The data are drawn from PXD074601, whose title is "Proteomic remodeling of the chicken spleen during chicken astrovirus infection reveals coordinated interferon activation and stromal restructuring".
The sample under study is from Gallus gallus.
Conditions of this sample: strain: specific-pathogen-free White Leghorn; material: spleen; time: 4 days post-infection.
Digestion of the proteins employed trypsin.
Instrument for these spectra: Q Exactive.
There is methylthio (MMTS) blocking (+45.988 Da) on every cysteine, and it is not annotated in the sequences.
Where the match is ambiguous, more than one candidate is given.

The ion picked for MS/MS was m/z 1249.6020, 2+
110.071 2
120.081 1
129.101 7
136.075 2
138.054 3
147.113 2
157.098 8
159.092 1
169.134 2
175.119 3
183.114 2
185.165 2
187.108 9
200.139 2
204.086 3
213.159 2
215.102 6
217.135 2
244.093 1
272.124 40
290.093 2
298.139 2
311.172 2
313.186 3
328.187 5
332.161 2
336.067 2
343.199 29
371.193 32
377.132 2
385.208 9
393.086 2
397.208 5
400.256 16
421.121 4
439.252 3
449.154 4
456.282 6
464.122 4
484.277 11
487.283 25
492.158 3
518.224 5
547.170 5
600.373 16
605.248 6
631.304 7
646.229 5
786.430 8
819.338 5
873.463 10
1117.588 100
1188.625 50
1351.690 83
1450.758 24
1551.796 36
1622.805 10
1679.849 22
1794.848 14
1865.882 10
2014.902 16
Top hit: GVDVICADGATVYAPFSGELSGPVK
Estimated probability: 99%
PTMs: only the fixed ones; Elemental formula: C110H172N26O36S2; Theoretical neutral mass: 2497.1869 Da; Mass error: +1.0 ppm; Matched intensity: 85%; Cleavages seen: 16 of 24; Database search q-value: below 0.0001; Residues the ladder does not order: G1-V2, C6-D8, G9-A10, P15-F16, G18-E19, G22-V24
Annotated peaks: 147.113 (y1) | 400.256 (y4) | 487.283 (y5) | 600.373 (y6) | 786.430 (y8) | 873.463 (y9) | 1117.588 (y11) | 1188.625 (y12) | 1351.690 (y13) | 1450.758 (y14) | 1551.796 (y15) | 1679.849 (y17) | 2014.902 (y20) | 157.098 (b2) | 272.124 (b3) | 371.193 (b4) | 484.277 (b5) | 819.338 (b8) | 129.101 (a2) | 343.199 (a4) | 456.282 (a5) | 185.165 (int(VI-CO)) | 187.108 (int(VD-CO)) | 213.159 (int(VI)) | 215.102 (int(VD)) | 244.093 (int(ADG)) | 328.187 (int(DVI)) | 332.161 (int(YAP)) | 336.067 (int(CAD)) | 449.154 (int(ICAD)) | 518.224 (int(PFSGE)) | 631.304 (int(PFSGEL)) | 120.081 (F immonium) | 136.075 (Y immonium)